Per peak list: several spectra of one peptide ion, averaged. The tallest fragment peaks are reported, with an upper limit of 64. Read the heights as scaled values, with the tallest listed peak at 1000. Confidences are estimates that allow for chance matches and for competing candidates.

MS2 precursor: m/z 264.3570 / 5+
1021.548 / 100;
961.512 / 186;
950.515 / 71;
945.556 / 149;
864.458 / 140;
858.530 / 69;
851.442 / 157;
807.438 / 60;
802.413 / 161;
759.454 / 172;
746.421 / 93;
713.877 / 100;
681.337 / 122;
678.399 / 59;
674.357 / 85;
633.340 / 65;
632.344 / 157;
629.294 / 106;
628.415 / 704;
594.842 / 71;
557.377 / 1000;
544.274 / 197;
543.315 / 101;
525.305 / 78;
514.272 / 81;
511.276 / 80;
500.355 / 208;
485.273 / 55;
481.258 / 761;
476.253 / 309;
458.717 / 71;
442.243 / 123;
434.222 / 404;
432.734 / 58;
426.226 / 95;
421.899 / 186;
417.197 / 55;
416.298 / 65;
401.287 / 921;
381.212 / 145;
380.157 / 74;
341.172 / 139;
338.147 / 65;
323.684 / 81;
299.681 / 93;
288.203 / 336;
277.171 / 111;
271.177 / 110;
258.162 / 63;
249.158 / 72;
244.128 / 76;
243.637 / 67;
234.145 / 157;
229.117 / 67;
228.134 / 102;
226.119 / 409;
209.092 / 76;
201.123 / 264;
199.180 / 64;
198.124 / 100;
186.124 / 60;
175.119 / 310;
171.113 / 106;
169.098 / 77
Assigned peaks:
  557.377 y(5)
  401.287 y(3)
  628.415 y(6)
  288.203 y(2)
  175.119 y(1)
  201.123 a(2)
  500.355 y(4)
  271.177 y(2)-NH3
  228.134 internal-AGV
  543.315 b(5)
  525.305 b(5)-H2O
  244.128 internal-DK
  229.117 b(2)
Candidates: {"IDKSVM(ox)AGVIIR": "99%"}
Chemical formula: C57H104N16O17S
Calculated monoisotopic mass: 1316.7486 Da
Intensity explained: 39%
Residues whose order the peaks leave open: I1-D2, K3-V5

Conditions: Sample source (organism): Escherichia coli. Ion dissociation was performed by HCD.